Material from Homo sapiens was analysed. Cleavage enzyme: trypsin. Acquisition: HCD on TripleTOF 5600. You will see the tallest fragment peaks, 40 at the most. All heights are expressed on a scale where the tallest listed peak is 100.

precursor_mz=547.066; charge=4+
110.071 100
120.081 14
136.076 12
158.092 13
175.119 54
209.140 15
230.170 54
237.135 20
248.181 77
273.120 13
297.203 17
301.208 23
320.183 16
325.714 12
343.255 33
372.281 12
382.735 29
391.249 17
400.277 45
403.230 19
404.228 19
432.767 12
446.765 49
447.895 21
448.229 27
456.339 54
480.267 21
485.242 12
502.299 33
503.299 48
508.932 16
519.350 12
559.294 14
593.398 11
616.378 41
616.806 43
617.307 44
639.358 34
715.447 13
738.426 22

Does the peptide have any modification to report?
Yes. To be listed: a TMT 6/10/11-plex tag on the N-terminus.

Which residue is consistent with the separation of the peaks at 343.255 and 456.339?
Gap: 113.084 | Match: leucine or isoleucine (L/I) | Residue mass: 113.084

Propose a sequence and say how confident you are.
(tmt)-IIHGNQIATNGVVHVIDR
Match confidence: secure, 99%

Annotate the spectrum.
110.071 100 H immonium
120.081 14 ?
136.076 12 ?
158.092 13 y1-NH3
175.119 54 y1
209.140 15 VH-CO internal
230.170 54 whole tag
237.135 20 VH internal
248.181 77 ?
273.120 13 y2-NH3
297.203 17 b3^2+
301.208 23 ?
320.183 16 y5^2+
325.714 12 b4^2+
343.255 33 b1
372.281 12 ?
382.735 29 b5^2+
391.249 17 ?
400.277 45 ?
403.230 19 y3
404.228 19 ?
432.767 12 ?
446.765 49 b6^2+
447.895 21 ?
448.229 27 ?
456.339 54 b2
480.267 21 ?
485.242 12 ?
502.299 33 y4
503.299 48 ?
508.932 16 ?
519.350 12 ?
559.294 14 ?
593.398 11 b3
616.378 41 ?
616.806 43 ?
617.307 44 ?
639.358 34 y5
715.447 13 ?
738.426 22 y6

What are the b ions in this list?
b1, b2, b3, b4, b5 and b6.